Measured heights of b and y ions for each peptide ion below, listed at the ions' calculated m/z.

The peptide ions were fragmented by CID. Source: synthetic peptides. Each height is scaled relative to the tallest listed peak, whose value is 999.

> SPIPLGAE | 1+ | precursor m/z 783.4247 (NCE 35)
276.119 10 y3
298.176 10 b3
389.203 10 y4
395.229 10 b4
486.256 999 y5
508.313 50 b5
565.334 50 b6
599.340 100 y6
636.372 160 b7

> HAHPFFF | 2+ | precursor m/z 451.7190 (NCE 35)
166.086 60 y1
209.103 40 b2
295.645 340 b5++
313.155 549 y2
346.162 170 b3
347.671 30 y5++
369.180 999 b6++
443.215 60 b4
557.276 270 y4
590.283 589 b5
737.352 130 b6

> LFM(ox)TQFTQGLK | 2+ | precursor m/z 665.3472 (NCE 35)
260.197 20 y2
261.160 130 b2
317.218 270 y3
408.195 220 b3
445.277 210 y4
509.243 130 b4
546.325 470 y5
608.805 390 y10++
637.301 410 b5
693.393 999 y6
784.370 180 b6
821.452 380 y7
885.417 90 b7
922.499 999 y8
1013.476 190 b8
1069.535 579 y9
1070.498 370 b9
1183.582 609 b10

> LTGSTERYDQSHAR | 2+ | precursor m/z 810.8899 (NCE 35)
246.156 10 y2
383.215 30 y3
470.247 40 y4
516.752 230 y8++
581.273 160 y9++
589.283 10 b6
598.306 779 y5
675.313 40 y11++
688.315 50 b12++
703.824 60 y12++
713.333 60 y6
723.834 50 b13++
745.384 80 b7
754.348 40 y13++
876.396 90 y7
908.447 20 b8
1023.474 999 b9
1151.533 50 b10
1238.565 40 b11
1375.624 30 b12
1446.661 100 b13

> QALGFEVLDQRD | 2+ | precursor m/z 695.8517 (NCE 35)
290.146 67 y2
313.187 55 b3
370.208 33 b4
418.204 289 y3
511.251 22 y8++
517.277 55 b5
533.231 377 y4
539.762 78 y9++
596.304 200 y10++
629.333 999 b11++
631.822 178 y11++
646.320 500 b6
745.388 278 b7
858.472 100 b8
874.427 244 y7
973.499 100 b9
1021.495 55 y8
1078.516 189 y9
1101.557 33 b10
1191.600 89 y10

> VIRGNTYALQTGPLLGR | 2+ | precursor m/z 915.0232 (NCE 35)
345.224 85 y3
369.261 255 b3
426.282 42 b4
438.240 42 b8++
458.309 21 y4
494.782 21 b9++
540.325 106 b5
555.361 255 y5
594.840 42 y11++
612.383 446 y6
641.373 85 b6
686.373 42 b13++
702.386 85 y13++
713.430 553 y7
730.896 21 y14++
742.915 42 b14++
799.457 42 b15++
804.436 149 b7
808.947 404 y15++
827.967 21 b16++
841.489 531 y8
865.489 64 y16++
875.473 425 b8
954.573 617 y9
988.557 468 b9
1025.610 765 y10
1116.616 595 b10
1188.674 638 y11
1217.664 319 b11
1274.685 510 b12
1289.721 319 y12
1371.738 42 b13
1403.764 170 y13
1460.786 999 y14
1484.822 234 b14
1597.906 64 b15
1654.927 298 b16